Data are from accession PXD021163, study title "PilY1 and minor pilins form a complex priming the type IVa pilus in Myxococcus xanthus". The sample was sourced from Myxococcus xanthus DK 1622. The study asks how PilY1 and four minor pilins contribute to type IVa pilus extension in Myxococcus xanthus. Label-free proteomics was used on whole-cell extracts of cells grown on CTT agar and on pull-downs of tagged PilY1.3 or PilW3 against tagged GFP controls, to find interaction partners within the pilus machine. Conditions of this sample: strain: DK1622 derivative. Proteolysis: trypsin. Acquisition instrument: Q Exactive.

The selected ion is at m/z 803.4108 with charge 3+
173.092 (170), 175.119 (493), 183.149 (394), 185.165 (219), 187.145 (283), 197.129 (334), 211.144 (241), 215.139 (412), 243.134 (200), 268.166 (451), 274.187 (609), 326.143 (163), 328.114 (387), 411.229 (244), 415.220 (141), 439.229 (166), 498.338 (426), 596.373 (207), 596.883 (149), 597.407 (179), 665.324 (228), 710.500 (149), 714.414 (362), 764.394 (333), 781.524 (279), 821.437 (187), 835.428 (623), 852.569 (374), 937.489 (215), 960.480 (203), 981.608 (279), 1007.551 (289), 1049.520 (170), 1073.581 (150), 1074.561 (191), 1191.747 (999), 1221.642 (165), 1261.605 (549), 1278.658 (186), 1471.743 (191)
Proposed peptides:
1. NNPLWLQAPLPDDVAVEFDVR | 99%
Modifications: none; Chemical formula: C110H166N28O33; Calculated mass: 2407.2172 Da; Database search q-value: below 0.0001; From protein: Farnesoic acid O-methyl transferase domain-containing protein (MXAN_5867, Q1D019); Protein positions: 108-128; Taxon: Myxococcus xanthus; Neutral mass: 2407.211 Da
Peak labels: 175.119 [y1]; 274.187 [y2]; 326.143 [b3]; 328.114 [int(PDD)]; 439.229 [b4]; 665.324 [y5]; 764.394 [y6]; 835.428 [y7]; 937.489 [b8]; 1049.520 [y9]; 1261.605 [y11]; 1471.743 [y13]